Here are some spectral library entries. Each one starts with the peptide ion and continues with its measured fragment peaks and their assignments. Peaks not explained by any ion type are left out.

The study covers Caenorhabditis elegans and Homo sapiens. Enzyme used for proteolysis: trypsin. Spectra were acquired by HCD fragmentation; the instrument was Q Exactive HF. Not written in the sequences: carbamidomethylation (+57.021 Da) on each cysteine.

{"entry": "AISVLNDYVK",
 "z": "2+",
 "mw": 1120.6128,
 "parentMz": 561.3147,
 "peaks": [[84.08, 520, "imm. K-NH3"], [86.10, 8705, "imm. L/I"], [87.06, 311, "imm. N"], [129.10, 1242, "y1-H2O"], [130.09, 808, "y1-NH3"], [136.08, 2685, "imm. Y"], [147.11, 1926, "y1"], [157.13, 9999, "a2"], [159.11, 1739, "int SV-CO"], [183.11, 291, "int IS-H2O"], [185.13, 2810, "b2"], [185.16, 293, "int VL-CO"], [187.11, 970, "int SV"], [201.12, 555, "int IS"], [213.16, 261, "int VL"], [228.14, 513, "int LN"], [230.08, 317, "int ND"], [246.18, 851, "y2"], [254.15, 885, "b3-H2O"], [272.16, 662, "b3"], [300.19, 269, "int ISV"], [343.16, 1086, "int LND"], [353.22, 300, "b4-H2O"], [393.14, 847, "int NDY"], [409.25, 708, "y3"], [492.21, 291, "int NDYV"], [506.22, 290, "int LNDY"], [524.27, 440, "y4"], [638.31, 807, "y5"], [751.40, 1651, "y6"], [850.48, 456, "y7"], [937.50, 2173, "y8"]]}
Probability: 0.99

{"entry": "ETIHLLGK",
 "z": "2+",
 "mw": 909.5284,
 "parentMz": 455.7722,
 "peaks": [[74.06, 583, "imm. T"], [84.05, 1537, "imm. E-H2O"], [84.08, 5717, "imm. K-NH3"], [86.10, 9999, "imm. L/I"], [101.11, 492, "imm. K"], [102.06, 2496, "a1"], [110.07, 8153, "imm. H"], [129.10, 6157, "y1-H2O"], [130.09, 3994, "y1-NH3"], [147.11, 4355, "y1"], [171.11, 518, "int LG"], [186.12, 3017, "y2-H2O"], [187.11, 693, "y2-NH3"], [203.10, 1411, "a2"], [204.13, 5917, "y2"], [213.09, 2113, "b2-H2O"], [223.16, 1487, "int IH-CO"], [231.10, 1206, "b2"], [251.15, 3149, "int IH"], [284.18, 2846, "y5²⁺"], [317.22, 2695, "y3"], [340.73, 774, "y6²⁺"], [364.23, 2446, "int IHL"], [391.25, 501, "y7²⁺"], [430.30, 2644, "y4"], [446.77, 2075, "parent-H2O²⁺"], [463.23, 4482, "b4-H2O"], [481.24, 989, "b4"], [566.33, 501, "a5"], [567.36, 3091, "y5"], [576.31, 1659, "b5-H2O"], [594.32, 568, "b5"], [680.44, 778, "y6"], [689.40, 673, "b6-H2O"]]}
Probability: 0.99

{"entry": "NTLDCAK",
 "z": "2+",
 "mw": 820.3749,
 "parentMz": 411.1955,
 "peaks": [[74.06, 2976, "imm. T"], [84.08, 4123, "imm. K-NH3"], [86.10, 6664, "imm. L/I"], [87.06, 6713, "a1"], [88.04, 3603, "imm. D"], [129.10, 4990, "y1-H2O"], [130.09, 3862, "y1-NH3"], [133.04, 1983, "imm. C(cam)"], [147.11, 6718, "y1"], [188.10, 6103, "a2"], [198.09, 1190, "b2-H2O"], [199.07, 950, "b2-NH3"], [200.14, 886, "y2-H2O"], [201.12, 1891, "y2-NH3"], [216.10, 2959, "b2"], [218.15, 4277, "y2"], [378.18, 5854, "y3"], [389.15, 1522, "int LDC"], [402.19, 1096, "parent-H2O²⁺"], [493.21, 9999, "y4"], [606.29, 4912, "y5"], [707.33, 884, "y6"]]}
Probability: 0.99

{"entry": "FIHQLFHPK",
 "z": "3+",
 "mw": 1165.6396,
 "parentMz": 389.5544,
 "peaks": [[84.04, 607, "imm. Q-NH3"], [84.08, 1920, "imm. K-NH3"], [86.10, 9247, "imm. L/I"], [101.07, 565, "imm. Q"], [110.07, 4824, "imm. H"], [120.08, 9999, "imm. F"], [129.10, 3344, "y1-H2O"], [130.09, 2563, "y1-NH3"], [147.11, 7695, "y1"], [223.16, 299, "int IH-CO"], [226.15, 754, "y2-H2O"], [233.16, 1877, "a2"], [235.12, 314, "int HP"], [242.15, 345, "int QL"], [244.17, 2502, "y2"], [251.15, 763, "int IH"], [261.16, 481, "b2"], [266.12, 636, "int HQ"], [285.14, 293, "int FH"], [302.84, 368, "y7³⁺"], [379.21, 390, "int IHQ"], [398.22, 633, "b3"], [453.75, 579, "y7²⁺"], [526.28, 497, "b4"], [769.43, 304, "y6"]]}
Probability: 0.98

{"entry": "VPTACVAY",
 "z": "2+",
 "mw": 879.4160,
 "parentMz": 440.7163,
 "peaks": [[70.07, 1916, "imm. P"], [72.08, 5248, "imm. V"], [74.06, 471, "imm. T"], [133.04, 567, "imm. C(cam)"], [136.08, 9999, "imm. Y"], [169.13, 618, "a2"], [171.11, 422, "int VA"], [181.10, 370, "int PT-H2O"], [182.08, 8095, "y1"], [197.13, 706, "b2"], [199.11, 1035, "int PT"], [252.13, 810, "int PTA-H2O"], [253.12, 1100, "y2"], [260.11, 446, "int CV"], [270.15, 853, "int PTA"], [298.18, 407, "b3"], [331.14, 701, "int ACV"], [369.21, 892, "b4"], [402.18, 474, "int ACVA"], [430.17, 1277, "int PTAC"], [501.25, 840, "a5"], [511.23, 469, "b5-H2O"], [529.24, 3435, "b5"], [600.31, 725, "a6"], [628.31, 754, "b6"]]}
Probability: 0.99